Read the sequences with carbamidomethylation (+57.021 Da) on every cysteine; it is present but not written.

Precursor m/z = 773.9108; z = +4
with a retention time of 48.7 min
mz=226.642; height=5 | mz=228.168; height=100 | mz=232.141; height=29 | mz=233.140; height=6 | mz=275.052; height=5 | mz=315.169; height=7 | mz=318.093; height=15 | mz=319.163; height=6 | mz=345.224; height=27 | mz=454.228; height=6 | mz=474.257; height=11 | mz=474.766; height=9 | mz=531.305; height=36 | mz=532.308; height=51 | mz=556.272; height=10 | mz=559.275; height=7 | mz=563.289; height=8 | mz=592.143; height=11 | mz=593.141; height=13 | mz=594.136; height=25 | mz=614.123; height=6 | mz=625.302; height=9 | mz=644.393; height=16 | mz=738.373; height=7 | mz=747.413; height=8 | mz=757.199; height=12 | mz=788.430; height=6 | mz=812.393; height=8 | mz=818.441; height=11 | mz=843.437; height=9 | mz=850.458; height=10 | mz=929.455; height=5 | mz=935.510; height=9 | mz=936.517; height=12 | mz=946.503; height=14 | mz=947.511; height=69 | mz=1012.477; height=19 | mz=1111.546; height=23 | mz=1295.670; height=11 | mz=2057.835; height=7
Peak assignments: 850.46 (y6) | 947.51 (y7 +P) | 474.26 (y7++) | 812.39 (b7) | 1012.48 (b9 +AE) | 1111.55 (b10 +V) | 556.27 (b10++) | 1295.67 (b12 +IA) | 454.23 (int(PVEQ))
Sequences that fit:
1. SVHPYEVAEVIALPVEQGNIPYLNWVR, 0.60

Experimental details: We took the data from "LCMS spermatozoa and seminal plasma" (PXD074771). Source organism: Equus caballus. The sample: material: seminal plasma. The proteins were cleaved with trypsin. Spectra were acquired by HCD fragmentation; the instrument was Q Exactive HF.